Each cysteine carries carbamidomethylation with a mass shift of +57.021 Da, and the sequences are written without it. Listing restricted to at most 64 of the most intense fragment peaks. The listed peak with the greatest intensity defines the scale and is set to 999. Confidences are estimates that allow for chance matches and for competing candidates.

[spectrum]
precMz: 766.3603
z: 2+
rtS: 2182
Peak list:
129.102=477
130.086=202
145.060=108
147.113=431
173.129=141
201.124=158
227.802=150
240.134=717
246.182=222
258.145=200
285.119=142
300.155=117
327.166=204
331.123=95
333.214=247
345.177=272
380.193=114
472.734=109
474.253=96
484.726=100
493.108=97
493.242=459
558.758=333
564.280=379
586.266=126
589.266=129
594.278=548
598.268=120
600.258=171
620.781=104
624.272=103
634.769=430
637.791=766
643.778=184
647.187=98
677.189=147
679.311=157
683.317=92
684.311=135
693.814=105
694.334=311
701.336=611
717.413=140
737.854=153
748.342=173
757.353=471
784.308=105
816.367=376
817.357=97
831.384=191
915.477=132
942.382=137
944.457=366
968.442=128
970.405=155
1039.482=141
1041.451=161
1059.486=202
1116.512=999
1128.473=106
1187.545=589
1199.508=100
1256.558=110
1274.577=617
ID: GSLSAGDKDHACSVK
P(correct): 99%
Modified residues: only the fixed ones; Chemical formula: C61H102N20O24S; Mass error: -2.4 ppm; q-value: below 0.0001; Source protein: Prostacyclin synthase (Ptgis, O35074); Location: 221-235; Neutral mass: 1530.706 Da
Identified fragments: 147.113 [y1] | 246.182 [y2] | 333.214 [y3] | 493.242 [y4] | 564.280 [y5] | 701.336 [y6] | 816.367 [y7] | 944.457 [y8] | 472.734 [y8++] | 1059.486 [y9] | 1116.512 [y10] | 558.758 [y10++] | 1187.545 [y11] | 594.278 [y11++] | 1274.577 [y12] | 637.791 [y12++] | 694.334 [y13++] | 737.854 [y14++] | 145.060 [b2] | 258.145 [b3] | 345.177 [b4] | 831.384 [b9] | 968.442 [b10] | 484.726 [b10++] | 1039.482 [b11] | 1199.508 [b12] | 600.258 [b12++] | 643.778 [b13++] | 129.102 [y1-H2O] | 130.086 [y1-NH3] | 684.311 [y6-NH3] | 1256.558 [y12-H2O] | 240.134 [b3-H2O] | 327.166 [b4-H2O] | 634.769 [b13-H2O++] | 757.353 [parent-H2O++] | 173.129 [int(SL-CO)] | 201.124 [int(SL)] | 331.123 [int(SAGD)]

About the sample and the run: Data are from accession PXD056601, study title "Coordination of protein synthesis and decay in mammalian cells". Species: Mus musculus. Digested with trypsin. Acquired on Orbitrap Exploris 480 with HCD.